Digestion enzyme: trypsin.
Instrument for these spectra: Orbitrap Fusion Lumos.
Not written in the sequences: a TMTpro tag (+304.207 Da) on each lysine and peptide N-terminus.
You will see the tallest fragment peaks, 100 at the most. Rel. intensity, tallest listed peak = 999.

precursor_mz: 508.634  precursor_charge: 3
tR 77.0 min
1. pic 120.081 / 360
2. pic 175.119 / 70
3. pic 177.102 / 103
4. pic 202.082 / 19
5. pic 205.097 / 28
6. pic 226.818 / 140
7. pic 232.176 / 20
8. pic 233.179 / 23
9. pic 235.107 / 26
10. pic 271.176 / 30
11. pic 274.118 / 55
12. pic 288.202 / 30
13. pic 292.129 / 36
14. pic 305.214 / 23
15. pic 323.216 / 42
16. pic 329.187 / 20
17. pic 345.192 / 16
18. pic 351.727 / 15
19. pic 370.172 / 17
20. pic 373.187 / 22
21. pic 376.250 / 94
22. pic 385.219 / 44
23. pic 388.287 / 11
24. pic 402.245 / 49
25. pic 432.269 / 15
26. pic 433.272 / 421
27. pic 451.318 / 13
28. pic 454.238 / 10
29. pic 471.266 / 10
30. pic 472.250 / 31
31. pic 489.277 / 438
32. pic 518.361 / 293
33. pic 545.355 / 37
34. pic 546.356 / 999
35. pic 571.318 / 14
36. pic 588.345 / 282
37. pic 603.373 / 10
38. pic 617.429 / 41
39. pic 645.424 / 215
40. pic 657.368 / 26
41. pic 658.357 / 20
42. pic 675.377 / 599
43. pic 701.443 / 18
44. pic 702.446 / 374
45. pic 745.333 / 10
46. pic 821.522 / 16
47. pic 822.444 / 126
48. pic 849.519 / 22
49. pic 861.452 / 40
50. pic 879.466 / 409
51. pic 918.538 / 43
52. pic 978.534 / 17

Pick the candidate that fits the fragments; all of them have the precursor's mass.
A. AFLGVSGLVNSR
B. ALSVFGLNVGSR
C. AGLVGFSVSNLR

Candidate C, AGLVGFSVSNLR. b and y ions that find a matching peak: 3 for A, 2 for B and 15 for C.

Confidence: 99%
Peak identities: 120.081: F immonium, 175.119: y1, 177.102: internal-GF-CO, 202.082: internal-SN, 205.097: internal-GF, 235.107: internal-FS, 271.176: y2-NH3, 274.118: internal-GFS-H2O, 288.202: y2, 292.129: internal-GFS, 305.214: intact tag, 329.187: y6-H2O++, 376.250: b1, 385.219: y3-NH3, 402.245: y3, 433.272: b2, 471.266: y4-H2O, 472.250: y4-NH3, 489.277: y4, 518.361: a3, 546.356: b3, 571.318: y5-NH3, 588.345: y5, 617.429: a4, 645.424: b4, 657.368: y6-H2O, 658.357: y6-NH3, 675.377: y6, 702.446: b5, 821.522: a6, 822.444: y7, 849.519: b6, 861.452: y8-H2O, 879.466: y8, 918.538: b7-H2O, 978.534: y9